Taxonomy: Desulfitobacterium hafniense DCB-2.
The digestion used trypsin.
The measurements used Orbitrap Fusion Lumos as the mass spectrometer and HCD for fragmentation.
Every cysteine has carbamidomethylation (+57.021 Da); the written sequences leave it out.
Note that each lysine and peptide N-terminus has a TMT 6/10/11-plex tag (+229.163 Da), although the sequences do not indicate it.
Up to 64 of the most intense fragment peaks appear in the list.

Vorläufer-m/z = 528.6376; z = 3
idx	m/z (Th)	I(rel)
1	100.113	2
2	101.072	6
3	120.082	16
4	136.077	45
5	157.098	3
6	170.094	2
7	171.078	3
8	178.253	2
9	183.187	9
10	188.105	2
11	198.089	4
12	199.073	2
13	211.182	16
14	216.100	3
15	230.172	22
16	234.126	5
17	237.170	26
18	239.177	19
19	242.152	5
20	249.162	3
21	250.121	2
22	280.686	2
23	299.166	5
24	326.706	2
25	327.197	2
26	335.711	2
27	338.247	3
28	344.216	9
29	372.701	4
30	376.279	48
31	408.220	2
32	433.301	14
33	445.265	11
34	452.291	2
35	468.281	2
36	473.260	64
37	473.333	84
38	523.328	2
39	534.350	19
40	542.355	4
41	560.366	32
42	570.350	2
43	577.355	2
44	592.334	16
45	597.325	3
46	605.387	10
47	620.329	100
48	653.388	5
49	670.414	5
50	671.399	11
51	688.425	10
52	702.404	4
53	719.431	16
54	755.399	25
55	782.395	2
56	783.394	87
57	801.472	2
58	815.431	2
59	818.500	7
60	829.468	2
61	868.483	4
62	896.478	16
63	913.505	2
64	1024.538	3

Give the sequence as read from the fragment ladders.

Given a precursor m/z of 528.6376 and a charge of 3+, the neutral mass equals 1582.891 Da.

y ladder (C-terminus first), start = water + proton (19.018):
y1 376.279: +357.261 = K(+229.16)
y2 473.333: +97.054 = P
y3 560.366: +87.033 = S
y4 688.425: +128.059 = Q
Whole peptide (MH+) minus the last y ion: 895.47 = a gap, not read here

b-ion series, N-terminus onward, starting at 1.007 (a proton):
b1 344.216: +343.209 = N with the terminal +229.16
b2 473.260: +129.044 = E
b3 620.329: +147.069 = F
b4 783.394: +163.065 = Y
b5 896.478: +113.084 = L/I
b6 1024.538: +128.060 = Q
Beyond the last b ion, up to the whole peptide (MH+, less water): 541.35 = a gap, not read here

The match is the peptide NEFYLQSPK. Its calculated mass is 1582.876 Da. The ladders do not distinguish L from I.

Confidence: 0.99
Matched peaks:
* 101.072 = immonium Q
* 120.082 = immonium F
* 136.077 = immonium Y
* 188.105 = int QS-CO
* 198.089 = int QS-H2O
* 216.100 = int QS
* 230.172 = tag ion
* 237.170 = y2²⁺
* 242.152 = int LQ
* 280.686 = y3²⁺
* 335.711 = y4-H2O²⁺
* 344.216 = b1
* 376.279 = y1
* 445.265 = a2
* 473.260 = b2
* 473.333 = y2
* 542.355 = y3-H2O
* 560.366 = y3
* 592.334 = a3
* 620.329 = b3
* 670.414 = y4-H2O
* 671.399 = y4-NH3
* 688.425 = y4
* 755.399 = a4
* 783.394 = b4
* 868.483 = a5
* 896.478 = b5
* 1024.538 = b6